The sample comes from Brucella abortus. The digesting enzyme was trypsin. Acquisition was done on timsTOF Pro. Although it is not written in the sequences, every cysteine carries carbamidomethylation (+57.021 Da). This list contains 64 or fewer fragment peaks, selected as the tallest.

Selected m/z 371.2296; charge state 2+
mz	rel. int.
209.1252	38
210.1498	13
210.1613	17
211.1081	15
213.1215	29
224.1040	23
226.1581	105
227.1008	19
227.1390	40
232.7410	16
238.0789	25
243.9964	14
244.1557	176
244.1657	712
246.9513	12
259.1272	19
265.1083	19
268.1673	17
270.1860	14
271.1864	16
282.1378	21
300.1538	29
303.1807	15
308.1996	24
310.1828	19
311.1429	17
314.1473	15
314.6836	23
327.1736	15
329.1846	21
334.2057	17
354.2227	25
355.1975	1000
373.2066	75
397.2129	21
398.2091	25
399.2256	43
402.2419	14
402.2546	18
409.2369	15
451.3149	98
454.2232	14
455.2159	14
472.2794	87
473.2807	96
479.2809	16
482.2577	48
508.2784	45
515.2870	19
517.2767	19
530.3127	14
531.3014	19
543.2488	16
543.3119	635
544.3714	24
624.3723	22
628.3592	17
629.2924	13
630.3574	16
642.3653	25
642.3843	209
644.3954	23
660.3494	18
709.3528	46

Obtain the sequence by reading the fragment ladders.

Neutral mass 740.445 Da (precursor m/z 371.2296, 2+).

The y ladder begins at 19.018 (water plus a proton) and is read from the C-terminus:
y2 244.1657: +225.1479 = a gap that fits K + P (order open)
y3 373.2066: +129.0409 = E
y4 472.2794: +99.0728 = V
y5 543.3119: +71.0325 = A
y6 642.3843: +99.0724 = V
End of the y ladder to MH+: 99.07 = V

Partial sequence: VVAVE<gap 225.1479>.

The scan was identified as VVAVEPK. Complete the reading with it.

PK weighs 225.148, for the gap of 225.1479.
The whole peptide comes to 740.443 Da, against 740.445 measured.

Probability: 0.99
Fragment matches: 227.1008 [EP internal], 227.1390 [y2-17], 244.1657 [y2], 270.1860 [b3], 300.1538 [AVE internal], 355.1975 [y3-18], 373.2066 [y3], 399.2256 [VAVE internal], 472.2794 [y4], 543.3119 [y5], 624.3723 [y6-18], 642.3843 [y6]